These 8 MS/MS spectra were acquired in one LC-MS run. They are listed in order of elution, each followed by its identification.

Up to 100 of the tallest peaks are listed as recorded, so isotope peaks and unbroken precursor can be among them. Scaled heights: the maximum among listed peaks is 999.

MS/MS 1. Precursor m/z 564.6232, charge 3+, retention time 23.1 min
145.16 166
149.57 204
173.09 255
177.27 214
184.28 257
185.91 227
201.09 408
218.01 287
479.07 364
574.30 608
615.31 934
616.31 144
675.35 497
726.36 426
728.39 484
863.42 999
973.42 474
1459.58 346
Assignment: RETEVITTSTSTNPR (confidence 0.90)
Bond coverage: 5 of 14
Interpreted peaks: y5 (574.30); b5 (615.31); b5 13C (616.31); y6 (675.35); b6 (728.39); y8 (863.42)

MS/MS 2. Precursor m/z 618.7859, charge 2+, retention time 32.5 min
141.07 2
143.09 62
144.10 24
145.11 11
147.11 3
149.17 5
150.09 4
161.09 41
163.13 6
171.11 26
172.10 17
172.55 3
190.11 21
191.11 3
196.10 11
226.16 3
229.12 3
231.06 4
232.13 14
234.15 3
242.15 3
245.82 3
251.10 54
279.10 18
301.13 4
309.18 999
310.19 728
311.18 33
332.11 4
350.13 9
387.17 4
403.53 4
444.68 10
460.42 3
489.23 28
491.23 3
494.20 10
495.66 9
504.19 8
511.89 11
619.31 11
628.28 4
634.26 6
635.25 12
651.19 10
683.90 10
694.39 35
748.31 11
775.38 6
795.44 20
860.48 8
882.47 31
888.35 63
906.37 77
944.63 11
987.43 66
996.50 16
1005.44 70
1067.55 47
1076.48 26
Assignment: DYAFHNGTVAAA (confidence 0.90)
Bond coverage: 7 of 11
Protein: FCS-Like Zinc finger 1 (FLZ1, Q9FGQ9)
Protein positions: 166-177
Interpreted peaks: y2 (161.09); y3 (232.13); VAA internal (242.15); a2 (251.10); b2 (279.10); b3 (350.13); b8-H2O^2 (444.68); b5 (634.26); b6 (748.31); b8 (906.37); b9-H2O (987.43); b9 (1005.44); b10 (1076.48)

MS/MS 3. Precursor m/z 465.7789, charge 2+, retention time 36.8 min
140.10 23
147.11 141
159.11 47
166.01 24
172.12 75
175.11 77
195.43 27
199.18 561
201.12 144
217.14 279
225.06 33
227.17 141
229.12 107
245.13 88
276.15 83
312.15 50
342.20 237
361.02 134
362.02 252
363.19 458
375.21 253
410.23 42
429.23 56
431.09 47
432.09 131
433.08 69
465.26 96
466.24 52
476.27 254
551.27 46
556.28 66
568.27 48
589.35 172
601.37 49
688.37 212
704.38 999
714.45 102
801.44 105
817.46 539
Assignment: ILDIISEK (confidence 0.99)
Bond coverage: 7 of 7
Interpreted peaks: y1 (147.11); a2 (199.18); IS internal (201.12); b2 (227.17); LD internal (229.12); y2 (276.15); b3 (342.20); y3 (363.19); DIIS internal (429.23); y4 (476.27); y5 (589.35); y6 (704.38); y7 (817.46)

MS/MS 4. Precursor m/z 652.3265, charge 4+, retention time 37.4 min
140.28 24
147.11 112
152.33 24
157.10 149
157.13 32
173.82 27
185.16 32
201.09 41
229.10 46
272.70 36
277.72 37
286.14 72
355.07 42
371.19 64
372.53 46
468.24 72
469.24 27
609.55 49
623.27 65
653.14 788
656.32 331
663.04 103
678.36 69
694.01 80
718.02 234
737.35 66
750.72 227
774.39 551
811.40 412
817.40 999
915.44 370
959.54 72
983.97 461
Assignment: GVEAVAIHGGKDQEDREYAISSFK (confidence 0.90)
Bond coverage: 8 of 23
Interpreted peaks: y1 (147.11); b2 (157.10); EA internal (201.09); b3 (286.14); EAVA internal (371.19); y4 (468.24); y4 13C (469.24); y17^3 (656.32); y18^3 (694.01); y20^3 (750.72); y21^3 (774.39); y22^3 (817.40); y16^2 (915.44); y17^2 (983.97)

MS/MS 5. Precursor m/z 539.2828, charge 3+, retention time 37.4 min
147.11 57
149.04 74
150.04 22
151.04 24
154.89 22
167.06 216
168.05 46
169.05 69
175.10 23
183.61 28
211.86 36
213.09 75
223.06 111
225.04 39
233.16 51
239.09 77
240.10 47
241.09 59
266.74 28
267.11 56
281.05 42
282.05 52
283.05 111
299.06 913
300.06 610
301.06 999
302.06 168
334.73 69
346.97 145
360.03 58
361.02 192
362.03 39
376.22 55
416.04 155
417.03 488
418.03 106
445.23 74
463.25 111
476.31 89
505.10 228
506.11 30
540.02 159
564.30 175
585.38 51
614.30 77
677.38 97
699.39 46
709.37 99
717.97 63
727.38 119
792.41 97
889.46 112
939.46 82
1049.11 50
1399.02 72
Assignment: FIEHSLPDLTSTQK (confidence 0.99)
Bond coverage: 8 of 13
Protein: Nuclear nucleic acid-binding protein C1D (At5g25080, A0A178UE81)
Protein positions: 128-141
Interpreted peaks: y1 (147.11); a2 (233.16); y3 (376.22); y8^2 (445.23); y4 (463.25); y5 (564.30); b5 (614.30); y6 (677.38); b6-H2O (709.37); b6 (727.38); y7 (792.41); y8 (889.46); b8 (939.46)

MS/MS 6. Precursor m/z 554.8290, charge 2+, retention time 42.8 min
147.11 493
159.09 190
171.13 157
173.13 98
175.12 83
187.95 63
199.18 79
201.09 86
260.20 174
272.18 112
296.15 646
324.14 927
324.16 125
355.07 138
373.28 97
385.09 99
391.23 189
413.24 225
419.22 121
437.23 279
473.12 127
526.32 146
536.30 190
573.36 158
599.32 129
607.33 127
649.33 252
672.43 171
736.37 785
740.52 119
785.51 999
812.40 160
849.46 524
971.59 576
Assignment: HWIVAEIIK (confidence 0.99)
Bond coverage: 8 of 8
Interpreted peaks: y1 (147.11); Imm-W (159.09); AE internal (201.09); y2 (260.20); a2 (296.15); b2 (324.14); y3 (373.28); IVAE internal (413.24); b3-H2O (419.22); b3 (437.23); b4 (536.30); y5 (573.36); b5 (607.33); y6 (672.43); b6 (736.37); y7 (785.51); b7 (849.46); y8 (971.59)

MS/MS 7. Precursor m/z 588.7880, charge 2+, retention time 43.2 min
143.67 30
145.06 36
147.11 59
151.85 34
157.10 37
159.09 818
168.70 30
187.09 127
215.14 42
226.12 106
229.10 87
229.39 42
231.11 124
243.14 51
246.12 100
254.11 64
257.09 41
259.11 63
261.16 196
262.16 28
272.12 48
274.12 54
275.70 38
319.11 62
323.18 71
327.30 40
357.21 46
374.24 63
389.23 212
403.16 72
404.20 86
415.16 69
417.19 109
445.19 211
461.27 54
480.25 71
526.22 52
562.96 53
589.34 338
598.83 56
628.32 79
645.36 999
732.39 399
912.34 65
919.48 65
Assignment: [Gln->pyro-Glu]-QFWSPSSINK (confidence 0.99)
Bond coverage: 7 of 9
Interpreted peaks: y1 (147.11); Imm-W (159.09); a2 (231.11); WS-CO internal (246.12); SPS-H2O internal (254.11); b2 (259.11); y2 (261.16); SPS internal (272.12); WS internal (274.12); y6^2 (323.18); y3-NH3 (357.21); y3 (374.24); a3 (417.19); b3 (445.19); y4 (461.27); y6-NH3 (628.32); y6 (645.36); y7 (732.39)

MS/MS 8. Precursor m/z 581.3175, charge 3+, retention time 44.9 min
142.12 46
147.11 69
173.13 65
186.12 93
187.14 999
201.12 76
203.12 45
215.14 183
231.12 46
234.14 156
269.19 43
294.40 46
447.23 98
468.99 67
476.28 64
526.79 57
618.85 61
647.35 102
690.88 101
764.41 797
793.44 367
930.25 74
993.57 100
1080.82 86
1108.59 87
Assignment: TIFSGKDTVGFLEISK (confidence 0.99)
Bond coverage: 10 of 15
Protein: (thale cress) hypothetical protein (At2g35605, A0A178VYP2)
Protein positions: 84-99
Interpreted peaks: y1 (147.11); TV-CO internal (173.13); GK internal (186.12); a2 (187.14); TV internal (201.12); b2 (215.14); y2 (234.14); GFLE internal (447.23); y4 (476.28); y11^2 (618.85); y12^2 (647.35); y13^2 (690.88); y14^2 (764.41); y7 (793.44); y9 (993.57); y10 (1108.59)

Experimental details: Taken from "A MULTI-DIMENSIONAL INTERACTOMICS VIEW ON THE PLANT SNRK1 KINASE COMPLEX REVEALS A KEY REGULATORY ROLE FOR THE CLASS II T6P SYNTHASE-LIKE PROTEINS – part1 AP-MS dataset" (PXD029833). The sample originates from Arabidopsis thaliana. Proteins were digested with trypsin.